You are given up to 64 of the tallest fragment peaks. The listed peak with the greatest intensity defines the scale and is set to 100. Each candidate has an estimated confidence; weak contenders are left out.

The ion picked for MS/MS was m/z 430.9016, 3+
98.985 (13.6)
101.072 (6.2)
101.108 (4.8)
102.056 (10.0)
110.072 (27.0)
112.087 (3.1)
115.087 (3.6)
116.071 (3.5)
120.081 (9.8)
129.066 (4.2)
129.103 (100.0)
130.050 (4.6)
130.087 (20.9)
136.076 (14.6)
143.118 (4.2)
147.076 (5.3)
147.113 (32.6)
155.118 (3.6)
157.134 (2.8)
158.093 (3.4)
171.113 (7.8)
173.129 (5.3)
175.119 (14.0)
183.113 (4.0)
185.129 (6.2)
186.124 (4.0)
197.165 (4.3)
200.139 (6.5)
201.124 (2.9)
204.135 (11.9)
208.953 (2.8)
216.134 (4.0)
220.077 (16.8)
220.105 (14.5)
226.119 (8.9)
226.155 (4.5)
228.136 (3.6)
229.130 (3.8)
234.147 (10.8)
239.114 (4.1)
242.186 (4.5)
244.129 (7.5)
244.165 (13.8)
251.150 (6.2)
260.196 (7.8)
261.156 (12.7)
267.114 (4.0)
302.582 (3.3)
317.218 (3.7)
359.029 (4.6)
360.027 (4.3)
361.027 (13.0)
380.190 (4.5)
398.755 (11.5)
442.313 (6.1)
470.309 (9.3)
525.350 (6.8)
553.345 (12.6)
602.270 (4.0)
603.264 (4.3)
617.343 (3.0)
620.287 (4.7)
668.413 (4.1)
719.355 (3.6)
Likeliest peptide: KLSDKVQEESK (99%)
Modified residues: none; Molecular formula: C54H95N15O21; Error: +0.2 ppm; Share of listed intensity explained: 36%; Cleavages seen: 5 of 10; Protein: Plasmodium RESA N-terminal domain-containing protein (PF3D7_0401800, Q8I207); Position in protein: 545-555; Residues whose order the peaks leave open: K1-L2, S3-K5, Q7-E9
Explained peaks:
  101.072 Imm-Q
  101.108 a1
  102.056 Imm-E
  129.103 y1-H2O
  130.087 y1-NH3
  147.113 y1
  216.134 y2-H2O
  234.147 y2
  242.186 b2
  603.264 y5-NH3
  620.287 y5
  719.355 y6

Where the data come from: Material from Plasmodium falciparum 3D7 was analysed. Sample details: genotype: episomal PfRbx1-myc expression; treatment: Myc-Trap immunoprecipitation; extract: anti-Myc immunoprecipitate eluate. Peptides were generated by digestion with trypsin. Which instrument and fragmentation? Q Exactive HF and HCD.